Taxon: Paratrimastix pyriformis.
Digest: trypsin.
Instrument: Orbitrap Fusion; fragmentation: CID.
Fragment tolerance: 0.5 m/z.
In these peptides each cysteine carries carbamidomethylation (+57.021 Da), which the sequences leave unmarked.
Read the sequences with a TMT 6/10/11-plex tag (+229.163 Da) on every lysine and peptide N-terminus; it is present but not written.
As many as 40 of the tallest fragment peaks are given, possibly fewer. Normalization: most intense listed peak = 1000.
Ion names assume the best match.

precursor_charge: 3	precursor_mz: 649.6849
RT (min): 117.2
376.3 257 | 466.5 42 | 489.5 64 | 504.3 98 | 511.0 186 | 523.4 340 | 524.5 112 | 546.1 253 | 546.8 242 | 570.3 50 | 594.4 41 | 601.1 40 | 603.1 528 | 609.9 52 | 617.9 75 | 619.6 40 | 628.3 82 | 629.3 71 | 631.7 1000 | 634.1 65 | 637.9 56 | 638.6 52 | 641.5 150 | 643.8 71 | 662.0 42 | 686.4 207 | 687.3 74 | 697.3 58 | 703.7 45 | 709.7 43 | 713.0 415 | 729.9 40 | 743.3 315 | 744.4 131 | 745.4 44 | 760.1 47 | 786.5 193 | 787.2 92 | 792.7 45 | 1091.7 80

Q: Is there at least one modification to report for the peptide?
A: No reportable modification.

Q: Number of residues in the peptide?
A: A total of 13 residues.

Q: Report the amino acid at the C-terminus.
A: Lysine, i.e. K.

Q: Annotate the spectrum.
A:
ion	m/z
y1	376.3
b7++	511.0
y2	523.4
y2 isotope	524.5
b8++	546.1
b9++	603.1
b10++	631.7
precursor-H2O+++	643.8
y3	686.4
y3 isotope	687.3
b11++	713.0
y4	743.3
y4 isotope	744.4
b12++	786.5
b8	1091.7

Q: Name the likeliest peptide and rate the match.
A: NNFNTEAALGYFK (confidence 0.99)

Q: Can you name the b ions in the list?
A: b7, b8, b9, b10, b11 and b12.

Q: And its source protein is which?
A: Inositol-1 (PAPYR_5079, A0ABQ8UIH2), residues 320 to 332.

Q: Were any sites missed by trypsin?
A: No missed sites.